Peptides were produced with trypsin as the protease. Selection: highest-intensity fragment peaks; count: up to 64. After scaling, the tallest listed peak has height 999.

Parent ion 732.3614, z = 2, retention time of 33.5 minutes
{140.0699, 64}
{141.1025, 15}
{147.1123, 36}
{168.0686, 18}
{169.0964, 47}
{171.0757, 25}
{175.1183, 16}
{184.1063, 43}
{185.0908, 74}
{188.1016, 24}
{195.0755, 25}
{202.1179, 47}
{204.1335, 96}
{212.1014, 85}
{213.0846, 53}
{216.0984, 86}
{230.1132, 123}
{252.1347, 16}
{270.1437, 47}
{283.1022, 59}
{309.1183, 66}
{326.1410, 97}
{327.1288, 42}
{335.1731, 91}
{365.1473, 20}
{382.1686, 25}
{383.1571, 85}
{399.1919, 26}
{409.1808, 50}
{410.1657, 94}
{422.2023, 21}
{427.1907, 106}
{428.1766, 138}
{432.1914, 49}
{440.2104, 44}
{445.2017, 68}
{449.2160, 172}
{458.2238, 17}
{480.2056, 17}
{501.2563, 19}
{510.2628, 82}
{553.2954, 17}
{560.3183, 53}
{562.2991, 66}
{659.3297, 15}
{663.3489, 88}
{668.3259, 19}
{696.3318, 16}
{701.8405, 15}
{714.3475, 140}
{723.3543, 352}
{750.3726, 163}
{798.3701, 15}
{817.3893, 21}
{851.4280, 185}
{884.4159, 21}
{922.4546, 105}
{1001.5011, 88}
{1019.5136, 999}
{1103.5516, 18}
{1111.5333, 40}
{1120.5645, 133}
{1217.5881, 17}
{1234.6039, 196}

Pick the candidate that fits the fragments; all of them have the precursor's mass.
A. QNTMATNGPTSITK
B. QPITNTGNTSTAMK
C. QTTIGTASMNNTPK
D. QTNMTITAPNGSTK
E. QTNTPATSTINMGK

E, i.e. QTNTPATSTINMGK. In terms of matched b and y ions, the counts are 3 for A, 2 for B, 4 for C, 5 for D and 17 for E.

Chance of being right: 99%
What each peak is:
internal PA-CO: 141.10
y1+: 147.11
internal PA: 169.10
internal TN-CO: 188.10
a2+: 202.12
y2+: 204.13
b2-H2O+: 212.10
b2-NH3+: 213.08
internal TN: 216.10
b2+: 230.11
internal TPA-H2O: 252.13
internal TPA: 270.14
b3-H2O+: 326.14
b3-NH3+: 327.13
y3+: 335.17
b4-H2O+: 427.19
b4-NH3+: 428.18
y4-NH3+: 432.19
b4+: 445.20
y4+: 449.22
internal PATST: 458.22
y10-H2O++: 501.26
y10++: 510.26
y5+: 562.30
y13-H2O++: 659.33
y6+: 663.35
y13++: 668.33
b7-H2O+: 696.33
b7+: 714.35
precursor-H2O++: 723.35
y7+: 750.37
y8+: 851.43
b9-H2O+: 884.42
y9+: 922.45
y10-H2O+: 1001.50
y10+: 1019.51
b11-H2O+: 1111.53
y11+: 1120.56
y12-NH3+: 1217.59
y12+: 1234.60